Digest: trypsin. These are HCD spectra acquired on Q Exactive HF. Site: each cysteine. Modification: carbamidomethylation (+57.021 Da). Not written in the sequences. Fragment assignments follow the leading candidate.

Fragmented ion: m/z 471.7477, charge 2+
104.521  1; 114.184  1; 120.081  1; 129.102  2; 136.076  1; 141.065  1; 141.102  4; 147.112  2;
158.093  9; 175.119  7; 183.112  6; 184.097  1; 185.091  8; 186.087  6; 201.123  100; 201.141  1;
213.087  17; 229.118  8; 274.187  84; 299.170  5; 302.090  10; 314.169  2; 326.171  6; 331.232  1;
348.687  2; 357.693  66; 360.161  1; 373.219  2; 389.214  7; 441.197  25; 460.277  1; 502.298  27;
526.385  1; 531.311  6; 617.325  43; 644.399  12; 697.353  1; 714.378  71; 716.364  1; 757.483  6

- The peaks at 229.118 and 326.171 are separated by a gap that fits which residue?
  The interval measures 97.053 and matches proline (P), residue mass 97.053.

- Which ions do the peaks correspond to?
  - 175.119: y1
- 274.187: y2
- 389.214: y3
- 502.298: y4
- 617.325: y5
- 714.378: y6
- 357.693: y6++
- 229.118: b2
- 326.171: b3
- 441.197: b4
- 158.093: y1-NH3
- 697.353: y6-NH3
- 348.687: y6-H2O++
- 201.123: a2
- 185.091: internal-PD-CO
- 213.087: internal-PD

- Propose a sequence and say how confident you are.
  DLPDLDVR (99%)

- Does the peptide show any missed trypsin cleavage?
  There are none.

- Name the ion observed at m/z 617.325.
  m/z 617.325 represents y5, namely the last 5 residues (DLDVR), charge 1+.